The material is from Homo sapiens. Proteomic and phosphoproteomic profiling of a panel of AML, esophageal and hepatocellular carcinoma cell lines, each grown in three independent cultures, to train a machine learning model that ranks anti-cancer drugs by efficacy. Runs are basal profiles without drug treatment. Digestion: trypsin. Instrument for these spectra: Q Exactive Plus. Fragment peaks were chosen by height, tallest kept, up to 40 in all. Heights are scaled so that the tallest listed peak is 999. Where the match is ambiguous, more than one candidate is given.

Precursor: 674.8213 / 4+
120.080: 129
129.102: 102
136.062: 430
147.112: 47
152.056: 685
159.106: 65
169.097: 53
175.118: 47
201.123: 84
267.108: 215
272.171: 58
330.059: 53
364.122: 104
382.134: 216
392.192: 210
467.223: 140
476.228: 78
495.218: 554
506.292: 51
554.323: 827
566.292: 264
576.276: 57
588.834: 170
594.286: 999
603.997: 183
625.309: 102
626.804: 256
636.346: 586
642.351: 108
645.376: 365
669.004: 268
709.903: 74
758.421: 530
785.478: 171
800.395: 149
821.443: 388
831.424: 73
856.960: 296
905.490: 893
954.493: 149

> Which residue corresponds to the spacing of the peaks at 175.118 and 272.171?
The residue mass of proline (P) is 97.053, which matches the gap of 97.053.

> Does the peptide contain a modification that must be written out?
Yes. Reportable: phosphorylation on S10 and phosphorylation on S14.

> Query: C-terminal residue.
R (arginine).

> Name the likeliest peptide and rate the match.
HEDLVPPAGS[Phospho]PELS[Phospho]PPQPLFRPR (0.99)

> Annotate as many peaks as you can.
immonium F = 120.080 | int PA = 169.097 | y1 = 175.118 | b2 = 267.108 | y2 = 272.171 | b3-H2O = 364.122 | b3 = 382.134 | a4 = 467.223 | b4 = 495.218 | y9 2+ = 554.323 | a5 = 566.292 | b5-H2O = 576.276 | y10-H3PO4 2+ = 588.834 | b5 = 594.286 | y11-H3PO4 2+ = 645.376 | y12-H3PO4 2+ = 709.903 | y13-H3PO4 2+ = 758.421 | y6 = 785.478

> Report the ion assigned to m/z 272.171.
m/z 272.171 is due to y2, that is, the last 2 residues (PR), charge 1+.